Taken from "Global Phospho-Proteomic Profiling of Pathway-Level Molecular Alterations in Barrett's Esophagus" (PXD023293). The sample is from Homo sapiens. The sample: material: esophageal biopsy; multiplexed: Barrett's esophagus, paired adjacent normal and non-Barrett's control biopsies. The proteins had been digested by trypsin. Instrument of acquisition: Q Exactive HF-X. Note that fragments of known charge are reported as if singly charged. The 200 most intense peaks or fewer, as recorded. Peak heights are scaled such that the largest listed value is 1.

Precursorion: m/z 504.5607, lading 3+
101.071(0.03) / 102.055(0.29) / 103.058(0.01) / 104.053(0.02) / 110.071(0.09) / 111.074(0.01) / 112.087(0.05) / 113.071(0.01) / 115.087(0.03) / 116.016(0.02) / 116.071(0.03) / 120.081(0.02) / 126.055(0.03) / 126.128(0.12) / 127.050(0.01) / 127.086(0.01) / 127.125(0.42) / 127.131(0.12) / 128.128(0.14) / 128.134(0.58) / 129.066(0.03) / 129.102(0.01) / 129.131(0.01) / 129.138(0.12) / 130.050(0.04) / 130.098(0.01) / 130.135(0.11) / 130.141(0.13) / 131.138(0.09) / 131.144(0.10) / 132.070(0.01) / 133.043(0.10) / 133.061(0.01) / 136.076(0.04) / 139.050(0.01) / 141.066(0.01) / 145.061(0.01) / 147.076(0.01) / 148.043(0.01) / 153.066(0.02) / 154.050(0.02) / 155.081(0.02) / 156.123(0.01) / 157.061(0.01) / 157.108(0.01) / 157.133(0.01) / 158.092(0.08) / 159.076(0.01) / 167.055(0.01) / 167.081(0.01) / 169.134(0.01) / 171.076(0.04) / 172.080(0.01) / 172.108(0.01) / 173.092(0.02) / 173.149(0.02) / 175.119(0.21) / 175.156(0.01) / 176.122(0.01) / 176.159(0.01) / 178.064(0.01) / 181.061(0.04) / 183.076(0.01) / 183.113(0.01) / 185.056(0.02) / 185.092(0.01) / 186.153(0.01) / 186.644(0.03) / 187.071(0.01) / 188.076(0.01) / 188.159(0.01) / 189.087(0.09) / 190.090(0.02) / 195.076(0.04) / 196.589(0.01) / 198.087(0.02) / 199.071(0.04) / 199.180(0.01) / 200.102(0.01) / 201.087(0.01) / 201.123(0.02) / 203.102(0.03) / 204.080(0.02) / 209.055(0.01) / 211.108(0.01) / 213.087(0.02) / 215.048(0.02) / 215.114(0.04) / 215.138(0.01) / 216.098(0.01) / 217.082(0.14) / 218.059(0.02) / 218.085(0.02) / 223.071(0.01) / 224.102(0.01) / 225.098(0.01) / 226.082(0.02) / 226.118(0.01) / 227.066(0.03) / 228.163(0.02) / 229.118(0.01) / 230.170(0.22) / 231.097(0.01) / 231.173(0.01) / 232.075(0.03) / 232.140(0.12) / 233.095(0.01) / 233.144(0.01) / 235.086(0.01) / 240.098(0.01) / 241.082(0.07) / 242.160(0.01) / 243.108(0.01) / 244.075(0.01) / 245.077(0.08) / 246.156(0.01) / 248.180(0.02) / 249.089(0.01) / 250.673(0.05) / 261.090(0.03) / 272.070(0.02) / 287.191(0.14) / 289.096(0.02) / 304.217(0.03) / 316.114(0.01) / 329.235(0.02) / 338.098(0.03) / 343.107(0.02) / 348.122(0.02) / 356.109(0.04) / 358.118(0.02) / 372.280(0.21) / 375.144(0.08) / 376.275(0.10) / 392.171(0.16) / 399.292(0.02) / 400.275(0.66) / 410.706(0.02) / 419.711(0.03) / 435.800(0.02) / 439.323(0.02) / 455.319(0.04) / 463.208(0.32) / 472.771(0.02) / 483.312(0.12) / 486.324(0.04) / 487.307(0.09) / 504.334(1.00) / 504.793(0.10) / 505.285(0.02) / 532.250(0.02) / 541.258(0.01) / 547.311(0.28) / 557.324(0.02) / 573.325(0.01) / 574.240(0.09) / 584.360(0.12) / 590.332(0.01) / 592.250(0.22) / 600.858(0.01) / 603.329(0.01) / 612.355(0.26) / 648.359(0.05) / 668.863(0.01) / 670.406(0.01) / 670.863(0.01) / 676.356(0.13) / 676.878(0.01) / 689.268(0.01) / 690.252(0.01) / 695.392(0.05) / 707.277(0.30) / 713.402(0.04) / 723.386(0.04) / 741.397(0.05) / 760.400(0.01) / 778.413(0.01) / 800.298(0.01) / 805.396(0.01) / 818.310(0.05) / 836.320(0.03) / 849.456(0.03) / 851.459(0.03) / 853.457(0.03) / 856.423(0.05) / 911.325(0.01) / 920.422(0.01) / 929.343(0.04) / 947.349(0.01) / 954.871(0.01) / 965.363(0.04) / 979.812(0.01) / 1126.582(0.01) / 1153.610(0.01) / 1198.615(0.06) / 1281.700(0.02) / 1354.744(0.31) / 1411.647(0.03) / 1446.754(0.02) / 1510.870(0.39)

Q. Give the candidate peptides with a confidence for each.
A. (+229.16)-GIM(+15.99)EEDEAC(+57.02)GR (prob. 99%)

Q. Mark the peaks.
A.
y1 175.12
y2 232.14
y3 392.17
y3²⁺ 196.59
y4 463.21
y5 592.25
y6 707.28
y7 836.32
y8 965.36
b1 287.19
b2 400.28
b3 547.31
b4 676.36
b5 805.40
b6 920.42
y1-H2O 157.11
y1-NH3 158.09
y2-NH3 215.11
y3-NH3 375.14
y3-NH3²⁺ 188.08
y5-H2O 574.24
y6-H2O 689.27
y6-NH3 690.25
y7-H2O 818.31
y8-H2O 947.35
b3-CH4SO 483.31
b4-CH4SO 612.36
b5-CH4SO 741.40
b6-CH4SO 856.42
a2 372.28
a4 648.36
int. EA-CO 173.09
int. EA-H2O 183.08
int. EA 201.09
int. AC(+57.02)-CO 204.08
int. ED-CO 217.08
int. C(+57.02)G 218.06
int. ED-H2O 227.07
int. AC(+57.02) 232.08
int. ED 245.08
int. AC(+57.02)G 289.10
int. DEA 316.11
imm(E) 102.06
imm(M) 104.05
imm(R-NH3) 112.09
imm(C(cam)) 133.04
tag ion 230.17
reporter ion 126.13
reporter ion 127.13
reporter ion 127.13
reporter ion 128.13
reporter ion 128.13
reporter ion 129.13
reporter ion 129.14
reporter ion 130.14
reporter ion 130.14
reporter ion 131.14
reporter ion 131.14
imm(E) 13C 103.06
y1 13C 176.12
int. ED-CO 13C 218.09
tag ion 13C 231.17
y2 13C 233.14

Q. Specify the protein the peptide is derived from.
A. Junction plakoglobin (JUP, P14923), residues 41 to 51.

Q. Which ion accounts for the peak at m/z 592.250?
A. For m/z 592.250, the assignment is y5: the last 5 residues (EACGR), charge 1+.